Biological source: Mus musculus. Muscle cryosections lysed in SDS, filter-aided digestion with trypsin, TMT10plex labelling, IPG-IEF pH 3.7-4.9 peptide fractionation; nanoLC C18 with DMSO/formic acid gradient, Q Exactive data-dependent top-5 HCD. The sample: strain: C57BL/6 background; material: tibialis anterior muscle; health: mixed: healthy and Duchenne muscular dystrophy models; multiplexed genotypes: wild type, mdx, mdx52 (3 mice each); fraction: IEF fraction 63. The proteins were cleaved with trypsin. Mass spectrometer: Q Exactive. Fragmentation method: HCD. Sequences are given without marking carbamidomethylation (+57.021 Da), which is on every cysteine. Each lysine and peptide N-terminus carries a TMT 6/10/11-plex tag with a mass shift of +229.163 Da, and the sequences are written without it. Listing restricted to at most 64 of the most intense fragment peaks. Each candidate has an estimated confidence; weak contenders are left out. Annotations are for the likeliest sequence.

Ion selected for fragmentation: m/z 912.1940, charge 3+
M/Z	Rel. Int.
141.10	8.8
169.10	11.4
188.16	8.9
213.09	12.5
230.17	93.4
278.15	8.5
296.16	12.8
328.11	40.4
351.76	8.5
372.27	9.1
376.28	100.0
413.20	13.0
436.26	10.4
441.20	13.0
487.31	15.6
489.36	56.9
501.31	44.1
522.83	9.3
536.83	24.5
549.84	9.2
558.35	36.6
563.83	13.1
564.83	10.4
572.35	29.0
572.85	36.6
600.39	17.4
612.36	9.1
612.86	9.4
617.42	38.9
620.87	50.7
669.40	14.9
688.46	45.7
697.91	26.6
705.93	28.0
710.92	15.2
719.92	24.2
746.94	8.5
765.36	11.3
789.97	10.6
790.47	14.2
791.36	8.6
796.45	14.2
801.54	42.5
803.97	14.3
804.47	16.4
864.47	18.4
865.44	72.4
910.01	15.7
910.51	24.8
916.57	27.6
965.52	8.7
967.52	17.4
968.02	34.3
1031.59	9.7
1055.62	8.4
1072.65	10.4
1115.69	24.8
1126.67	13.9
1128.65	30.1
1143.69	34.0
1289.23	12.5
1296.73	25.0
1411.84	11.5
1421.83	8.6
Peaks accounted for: y1 376.28, y2 489.36, y3 617.42, y4 688.46, y5 801.54, y6 916.57, y7 1031.59, y8 1128.65, y8++ 564.83, y10 1296.73, y13++ 796.45, b2++ 372.27, b4++ 501.31, b5 1072.65, b5++ 536.83, b6 1143.69, b6++ 572.35, b7++ 620.87, b8++ 669.40, b9++ 719.92, b11++ 803.97, b13++ 910.01, b14++ 967.52, y3-NH3 600.39, b5-NH3 1055.62, b6-NH3 1126.67, b6-NH3++ 563.83, b7-NH3++ 612.36, b9-H2O++ 710.92, a6 1115.69, AP-CO internal 141.10, AP internal 169.10, PD internal 213.09, PPT-H2O internal 278.15, PPT internal 296.16, PDD internal 328.11, PDDL internal 441.20, intact tag 230.17, b6++ isotope 572.85, b7-NH3++ isotope 612.86, b11++ isotope 804.47, b13++ isotope 910.51, b14++ isotope 968.02
Top hit: KREEAAPPTPAPDDLAQLK
Estimated confidence: 99%
Modifications: only the fixed ones
Chemical formula: C113[13C]12H207N28[15N]3O36
Error: -1.2 ppm
Intensity explained: 76%
Precursor neutral mass: 2733.560 Da